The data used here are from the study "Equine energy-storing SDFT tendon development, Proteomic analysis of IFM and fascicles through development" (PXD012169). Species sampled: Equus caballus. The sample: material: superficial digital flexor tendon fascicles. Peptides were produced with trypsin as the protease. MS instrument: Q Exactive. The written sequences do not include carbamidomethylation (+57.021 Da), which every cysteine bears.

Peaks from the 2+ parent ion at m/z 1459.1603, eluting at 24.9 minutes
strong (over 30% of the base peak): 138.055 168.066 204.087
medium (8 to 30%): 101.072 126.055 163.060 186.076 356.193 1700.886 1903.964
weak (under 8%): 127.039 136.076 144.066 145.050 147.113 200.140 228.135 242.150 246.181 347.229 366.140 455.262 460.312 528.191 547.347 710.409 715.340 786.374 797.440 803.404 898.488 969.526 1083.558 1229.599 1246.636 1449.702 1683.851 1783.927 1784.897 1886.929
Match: NLQVYN[+1216.4229]ATSYSLTVK
Chance of being right: 90%
Other contenders: none close
Chemical formula: C122H197N21O60 | Mass error: +1.7 ppm | Cleavages seen: 13 of 14 | Observed mass: 2916.306 Da
Ions assigned:
204.087	HexNAc
138.055	HexNAc fragment
168.066	HexNAc-2H2O
186.076	HexNAc-H2O
1903.964	Y1
356.193	b3
101.072	imm(Q)
1700.886	Y0
144.066	HexNAc fragment
366.140	HexHexNAc
200.140	a2
898.488	y8
455.262	b4
228.135	b2
969.526	y9
797.440	y7
347.229	y3
547.347	y5
1246.636	y11
710.409	y6
803.404	b7
147.113	y1
528.191	Hex2HexNAc
786.374	b7-NH3
246.181	y2
460.312	y4
715.340	b6-NH3
242.150	internal LQ
1083.558	y10
136.076	imm(Y)
1229.599	y11-NH3